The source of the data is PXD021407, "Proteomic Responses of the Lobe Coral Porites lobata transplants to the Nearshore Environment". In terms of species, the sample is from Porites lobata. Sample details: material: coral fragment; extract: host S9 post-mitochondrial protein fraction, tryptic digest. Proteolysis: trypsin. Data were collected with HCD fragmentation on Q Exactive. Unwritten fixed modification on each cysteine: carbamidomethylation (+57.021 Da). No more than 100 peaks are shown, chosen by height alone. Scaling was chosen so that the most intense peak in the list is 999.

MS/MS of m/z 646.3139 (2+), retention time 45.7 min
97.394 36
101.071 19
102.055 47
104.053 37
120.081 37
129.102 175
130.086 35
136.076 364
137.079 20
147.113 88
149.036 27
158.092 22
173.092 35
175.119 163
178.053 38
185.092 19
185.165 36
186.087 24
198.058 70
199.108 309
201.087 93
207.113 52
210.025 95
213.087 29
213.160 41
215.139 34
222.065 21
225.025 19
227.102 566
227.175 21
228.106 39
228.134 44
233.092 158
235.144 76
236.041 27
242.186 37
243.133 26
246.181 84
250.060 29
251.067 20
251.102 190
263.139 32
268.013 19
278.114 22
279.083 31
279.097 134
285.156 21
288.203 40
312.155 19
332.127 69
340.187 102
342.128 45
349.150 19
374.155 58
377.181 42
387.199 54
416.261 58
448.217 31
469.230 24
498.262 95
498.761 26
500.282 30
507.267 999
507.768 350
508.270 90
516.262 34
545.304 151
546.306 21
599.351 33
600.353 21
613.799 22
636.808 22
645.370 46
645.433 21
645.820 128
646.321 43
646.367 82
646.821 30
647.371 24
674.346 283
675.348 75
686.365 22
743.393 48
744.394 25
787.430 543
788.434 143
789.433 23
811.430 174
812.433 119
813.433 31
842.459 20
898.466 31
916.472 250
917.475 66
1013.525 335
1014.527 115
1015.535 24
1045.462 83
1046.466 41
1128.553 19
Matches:
* YDPELEEQIR 0.99
Mass error: +3.1 ppm
Share of listed intensity explained: 66%
Backbone bonds with an ion: 9 of 9
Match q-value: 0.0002
Order taken from the database: none
Annotated peaks: imm. Q at 101.071; imm. E at 102.055; imm. Y at 136.076; imm. Y iso1 at 137.079; y1-NH3 at 158.092; y1 at 175.119; int(DP-CO) at 185.092; int(PE-CO) at 199.108; int(DP) at 213.087; int(EL-CO) at 215.139; int(PE) at 227.102; int(PE) iso1 at 228.106; int(EL) at 243.133; a2 at 251.102; b2 at 279.097; y2 at 288.203; int(PEL) at 340.187; int(DPE) at 342.128; y3 at 416.261; int(PELE) at 469.230; y8-H2O^2+ at 498.262; y8-H2O^2+ iso1 at 498.761; y8^2+ at 507.267; y8^2+ iso1 at 507.768; y8^2+ iso2 at 508.270; y4 at 545.304; y4 iso1 at 546.306; y5 at 674.346; y5 iso1 at 675.348; y6 at 787.430; y6 iso1 at 788.434; y6 iso2 at 789.433; y7-H2O at 898.466; y7 at 916.472; y7 iso1 at 917.475; y8 at 1013.525; y8 iso1 at 1014.527; y8 iso2 at 1015.535; y9 at 1128.553